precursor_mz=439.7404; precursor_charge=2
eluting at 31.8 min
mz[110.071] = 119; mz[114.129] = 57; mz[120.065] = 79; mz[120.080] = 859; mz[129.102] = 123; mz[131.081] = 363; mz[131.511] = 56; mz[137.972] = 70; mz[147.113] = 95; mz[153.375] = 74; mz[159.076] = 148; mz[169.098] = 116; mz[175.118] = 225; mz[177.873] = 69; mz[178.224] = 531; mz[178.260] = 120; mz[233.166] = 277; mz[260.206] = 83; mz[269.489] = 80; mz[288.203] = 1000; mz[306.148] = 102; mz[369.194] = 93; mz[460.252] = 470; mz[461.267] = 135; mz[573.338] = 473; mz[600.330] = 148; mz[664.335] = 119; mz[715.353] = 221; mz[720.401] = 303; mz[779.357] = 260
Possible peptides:
#1 SAFLGDIR (prob. 98%)
Modifications: none
Elemental formula: C39H63N11O12
Calculated mass: 877.4658 Da
Mass error: +0.5 ppm
Share of listed intensity explained: 57%
Cleavages seen: 5 of 7
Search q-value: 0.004
Neutral mass: 877.466 Da
Fragment annotation:
mz[110.071] = 119 [unknown]; mz[114.129] = 57 [unknown]; mz[120.065] = 79 [unknown]; mz[120.080] = 859 [imm. F]; mz[129.102] = 123 [unknown]; mz[131.081] = 363 [a_2]; mz[131.511] = 56 [unknown]; mz[137.972] = 70 [unknown]; mz[147.113] = 95 [unknown]; mz[153.375] = 74 [unknown]; mz[159.076] = 148 [b_2]; mz[169.098] = 116 [unknown]; mz[175.118] = 225 [y_1]; mz[177.873] = 69 [unknown]; mz[178.224] = 531 [unknown]; mz[178.260] = 120 [unknown]; mz[233.166] = 277 [unknown]; mz[260.206] = 83 [unknown]; mz[269.489] = 80 [unknown]; mz[288.203] = 1000 [y_2]; mz[306.148] = 102 [b_3]; mz[369.194] = 93 [unknown]; mz[460.252] = 470 [y_4]; mz[461.267] = 135 [unknown]; mz[573.338] = 473 [y_5]; mz[600.330] = 148 [unknown]; mz[664.335] = 119 [unknown]; mz[715.353] = 221 [unknown]; mz[720.401] = 303 [y_6]; mz[779.357] = 260 [unknown]

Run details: Material from Pyropia haitanensis was analysed. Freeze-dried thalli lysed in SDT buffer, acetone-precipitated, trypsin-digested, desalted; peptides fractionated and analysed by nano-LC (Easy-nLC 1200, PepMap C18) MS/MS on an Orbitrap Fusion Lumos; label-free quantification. Conditions of this sample: material: thalli; treatment: desiccation to 5% relative water content. Proteins were digested with trypsin. Spectra were recorded on Orbitrap Fusion Lumos using HCD fragmentation.